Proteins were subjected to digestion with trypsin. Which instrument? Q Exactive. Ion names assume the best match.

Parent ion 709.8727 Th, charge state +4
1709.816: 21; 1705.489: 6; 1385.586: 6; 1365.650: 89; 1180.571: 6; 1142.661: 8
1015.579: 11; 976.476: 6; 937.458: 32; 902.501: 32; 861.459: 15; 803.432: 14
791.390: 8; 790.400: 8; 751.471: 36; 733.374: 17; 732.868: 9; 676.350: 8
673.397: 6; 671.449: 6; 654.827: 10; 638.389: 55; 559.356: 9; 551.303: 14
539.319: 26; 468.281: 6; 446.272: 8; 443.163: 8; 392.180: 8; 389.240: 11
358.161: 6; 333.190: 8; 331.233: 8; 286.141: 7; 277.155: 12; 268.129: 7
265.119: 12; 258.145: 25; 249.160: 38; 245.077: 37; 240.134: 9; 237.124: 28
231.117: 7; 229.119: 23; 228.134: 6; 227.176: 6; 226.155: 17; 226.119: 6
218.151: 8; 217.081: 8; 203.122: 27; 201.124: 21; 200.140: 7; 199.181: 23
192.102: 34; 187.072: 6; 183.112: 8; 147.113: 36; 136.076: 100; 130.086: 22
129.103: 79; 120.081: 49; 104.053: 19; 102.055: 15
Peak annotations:
mz,ion
147.113,y1+ +K
389.240,y3+ +IE
676.350,y6+ +TGE
790.400,y7+ +N
937.458,y8+ +F
1180.571,y10+ +DK
654.827,y12++ +GA
1365.650,y13+ +G
732.868,y14++ +V
265.119,b2+ +YT
803.432,b7+
902.501,b8+ +V
1015.579,b9+ +L
129.103,y1-H2O+
130.086,y1-NH3+
258.145,y2-H2O+
237.124,a2+
187.072,internal AD
199.181,internal LL-CO
201.124,internal LD-CO
217.081,internal DE-CO
226.155,internal PK
227.176,internal LL
229.119,internal LD
245.077,internal DE
268.129,internal EVG-H2O
286.141,internal EVG
358.161,internal LDE
468.281,internal PKEI
539.319,internal PKEIA
638.389,internal PKEIAV
102.055,imm(E)
120.081,imm(F)
136.076,imm(Y)
Proposed peptides:
- YTPKEIAVLLDEVGGADKFNTGEIEK: almost certain, 99%
Modifications: none | Elemental formula: C127H202N30O43 | Calculated monoisotopic mass: 2835.4542 Da | Share of listed intensity explained: 69% | Bonds covered: 13 of 25 | Residues whose order the peaks leave open: Y1-T2, P3-A7, L10-E12, G15-A16, D17-K18, T21-E23, I24-E25